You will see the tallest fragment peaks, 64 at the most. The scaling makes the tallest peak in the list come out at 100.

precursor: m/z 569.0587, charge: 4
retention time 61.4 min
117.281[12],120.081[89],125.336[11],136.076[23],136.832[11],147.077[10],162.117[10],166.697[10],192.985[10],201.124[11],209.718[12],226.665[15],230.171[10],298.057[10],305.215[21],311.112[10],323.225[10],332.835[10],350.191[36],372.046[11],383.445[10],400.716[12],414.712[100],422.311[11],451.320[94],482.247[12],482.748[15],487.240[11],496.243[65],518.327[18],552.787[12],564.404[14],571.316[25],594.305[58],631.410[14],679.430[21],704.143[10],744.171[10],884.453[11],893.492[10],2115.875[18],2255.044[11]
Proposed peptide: (+304.21)-EHQEYITFLEDLK(+304.21)
Match confidence: almost certain, 99%
Could also be: n/a
Modifications: a TMTpro tag on the N-terminus and a TMTpro tag on K13
Calculated monoisotopic mass: 2272.2236 Da
Precursor mass error: -7.9 ppm
Backbone bonds with an ion: 8 of 12
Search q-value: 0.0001
Observed mass: 2272.206 Da
Cleavage: one end was not made by the enzyme
Stretches of unproven order: E1-H2, T7-E10
Assignments: F immonium = 120.081, Y immonium = 136.076, tag ion = 305.215, b3++ = 350.191, b4++ = 414.712, y1 = 451.320, b5-H2O++ = 487.240, b5++ = 496.243, b6++ = 552.787, y2 = 564.404, b2 = 571.316, b7-H2O++ = 594.305, y3 = 679.430

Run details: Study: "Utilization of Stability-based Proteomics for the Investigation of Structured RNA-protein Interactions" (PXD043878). Organism of origin: Homo sapiens. Recorded for this sample: strain: LNCaP; material: nuclear lysate. The proteins had been digested by trypsin. Instrument used: Orbitrap Exploris 480. Fragmentation used: HCD.